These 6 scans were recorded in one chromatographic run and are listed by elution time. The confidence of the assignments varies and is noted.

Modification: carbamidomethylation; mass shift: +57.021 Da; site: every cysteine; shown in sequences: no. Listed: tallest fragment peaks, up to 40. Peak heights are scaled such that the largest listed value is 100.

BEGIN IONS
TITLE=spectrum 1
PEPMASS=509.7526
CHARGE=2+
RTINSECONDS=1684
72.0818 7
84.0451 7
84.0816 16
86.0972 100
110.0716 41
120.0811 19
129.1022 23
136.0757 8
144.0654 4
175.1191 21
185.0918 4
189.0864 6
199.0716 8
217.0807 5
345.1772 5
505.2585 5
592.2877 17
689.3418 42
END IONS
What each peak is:
175.1191,y1
505.2585,y4
592.2877,y5
689.3418,y6
345.1772,y6++
217.0807,b2
199.0716,b2-H2O
189.0864,a2
185.0918,PS internal
72.0818,imm. V
86.0972,imm. L/I
Ranked matches:
* DTLPSCAVR | 95%
Formula: C41H71N13O15S
Theoretical neutral mass: 1017.4913 Da
Matched intensity: 65%
Order not shown by the fragments: D1-T2, C6-V8

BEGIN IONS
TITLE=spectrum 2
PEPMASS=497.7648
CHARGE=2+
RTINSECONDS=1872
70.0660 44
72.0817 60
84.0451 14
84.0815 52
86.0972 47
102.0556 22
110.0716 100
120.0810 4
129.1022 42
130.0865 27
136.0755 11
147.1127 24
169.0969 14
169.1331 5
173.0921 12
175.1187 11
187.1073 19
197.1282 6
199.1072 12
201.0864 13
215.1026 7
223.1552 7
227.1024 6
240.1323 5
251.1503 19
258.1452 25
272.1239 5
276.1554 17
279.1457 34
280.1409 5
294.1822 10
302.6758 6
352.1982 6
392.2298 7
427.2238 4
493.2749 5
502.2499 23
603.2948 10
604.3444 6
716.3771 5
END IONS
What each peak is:
147.1127,y1
276.1554,y2
502.2499,y4
603.2948,y5
716.3771,y6
427.2238,y7++
279.1457,b2
392.2298,b3
493.2749,b4
129.1022,y1-H2O
130.0865,y1-NH3
258.1452,y2-H2O
251.1503,a2
199.1072,TP internal
227.1024,PE internal
352.1982,HLT internal
70.0660,imm. P
72.0817,imm. V
84.0451,imm. E-H2O
84.0815,imm. K-NH3
86.0972,imm. L/I
102.0556,imm. E
110.0716,imm. H
Ranked matches:
* (ac)-VHLTPEEK | 99%
Formula: C44H71N11O15
Theoretical neutral mass: 993.5131 Da
Matched intensity: 81%
Order not shown by the fragments: P5-E6

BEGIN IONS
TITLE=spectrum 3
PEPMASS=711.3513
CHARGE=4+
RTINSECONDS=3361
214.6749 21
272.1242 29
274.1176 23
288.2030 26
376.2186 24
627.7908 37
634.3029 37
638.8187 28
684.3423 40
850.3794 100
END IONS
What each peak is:
376.2186,y3
634.3029,y5
850.3794,y7
627.7908,b11++
684.3423,b12++
272.1242,AAE internal
Ranked matches:
* VDKHPDSTTLCLIAAEAGLSEEETQK | 60%

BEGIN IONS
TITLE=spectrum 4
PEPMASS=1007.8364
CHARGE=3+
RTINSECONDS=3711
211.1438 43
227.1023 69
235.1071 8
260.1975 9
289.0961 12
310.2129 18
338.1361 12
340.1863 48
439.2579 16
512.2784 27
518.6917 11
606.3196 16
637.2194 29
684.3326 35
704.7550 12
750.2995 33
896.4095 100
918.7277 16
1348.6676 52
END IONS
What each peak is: none
Ranked matches: unknown

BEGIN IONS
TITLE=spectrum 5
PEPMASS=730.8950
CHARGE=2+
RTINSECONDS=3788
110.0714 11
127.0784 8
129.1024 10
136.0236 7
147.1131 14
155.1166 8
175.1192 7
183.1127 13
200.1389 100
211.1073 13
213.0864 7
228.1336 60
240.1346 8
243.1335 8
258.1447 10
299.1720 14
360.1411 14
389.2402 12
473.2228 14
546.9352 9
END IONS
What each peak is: none
Ranked matches: unassigned

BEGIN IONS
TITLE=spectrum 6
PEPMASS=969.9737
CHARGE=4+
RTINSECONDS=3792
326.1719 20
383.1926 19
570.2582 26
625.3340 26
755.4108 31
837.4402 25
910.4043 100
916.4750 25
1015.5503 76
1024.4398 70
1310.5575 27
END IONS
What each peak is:
570.2582,y4
910.4043,y7
1024.4398,y8
1015.5503,b9
625.3340,b11++
755.4108,b13++
326.1719,PID internal
383.1926,PIDG internal
Ranked matches:
* EGRPVYISLPHFLYASPDVSEPIDGLNPNEEEHR | 60%

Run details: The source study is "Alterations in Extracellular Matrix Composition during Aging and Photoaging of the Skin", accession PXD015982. The sample was prepared from Homo sapiens. The sample: material: skin, hip; extract: cellular fraction (NaCl/CHAPS). Proteolysis: trypsin. The instrument was LTQ Orbitrap Velos.